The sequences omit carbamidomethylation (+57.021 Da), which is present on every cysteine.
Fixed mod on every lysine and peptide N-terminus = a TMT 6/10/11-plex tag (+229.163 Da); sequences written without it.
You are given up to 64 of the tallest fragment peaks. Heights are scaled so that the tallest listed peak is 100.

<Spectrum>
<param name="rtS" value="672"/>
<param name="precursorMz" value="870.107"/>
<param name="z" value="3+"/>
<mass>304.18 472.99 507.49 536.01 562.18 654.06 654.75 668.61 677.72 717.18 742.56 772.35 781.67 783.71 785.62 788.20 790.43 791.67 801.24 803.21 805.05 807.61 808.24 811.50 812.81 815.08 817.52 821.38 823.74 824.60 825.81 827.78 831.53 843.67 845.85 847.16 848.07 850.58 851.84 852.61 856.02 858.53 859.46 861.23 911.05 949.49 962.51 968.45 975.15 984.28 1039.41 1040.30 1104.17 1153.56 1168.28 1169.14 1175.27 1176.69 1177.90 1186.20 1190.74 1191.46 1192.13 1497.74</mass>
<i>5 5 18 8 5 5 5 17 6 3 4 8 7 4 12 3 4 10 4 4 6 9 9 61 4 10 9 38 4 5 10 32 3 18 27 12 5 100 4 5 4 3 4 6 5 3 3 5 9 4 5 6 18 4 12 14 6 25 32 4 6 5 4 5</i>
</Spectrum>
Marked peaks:
mz,ion
304.18,y2+
562.18,y4+
949.49,y7+
1175.27,y9+
1497.74,y13+
472.99,b2++
803.21,y6-NH3+
962.51,y15-H3PO4++
507.49,b3-H3PO4++
536.01,b4-H3PO4++
668.61,b7-H3PO4++
717.18,b8-H3PO4++
781.67,b9-H3PO4++
821.38,b9-H2O++
845.85,b10-H3PO4++
975.15,b12-H3PO4++
1104.17,b14-H3PO4++
Likeliest peptide: KKS(ph)GPPAPEEEEEEER - high
Modified residues: phosphorylation on S3 | Formula: C100[13C]12H182N24[15N]3O41P | Share of listed intensity explained: 26% | Bonds covered: 6 of 15 | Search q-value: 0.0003 | Protein match: Sister chromatid cohesion protein PDS5 homolog B (PDS5B, Q9NTI5) | Order not shown by the fragments: K1-K2, G4-A7, P8-E9, E15-R16

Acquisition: Sample species: Homo sapiens. The sample: strain: HEK293T; material: cells; extract: phosphopeptide enrichment (Fe-NTA); fraction: 5. Digestion was done with trypsin. The instrument in this experiment was Orbitrap Fusion Lumos; ions were fragmented by CID. Fragment m/z values are accurate only to about 0.5.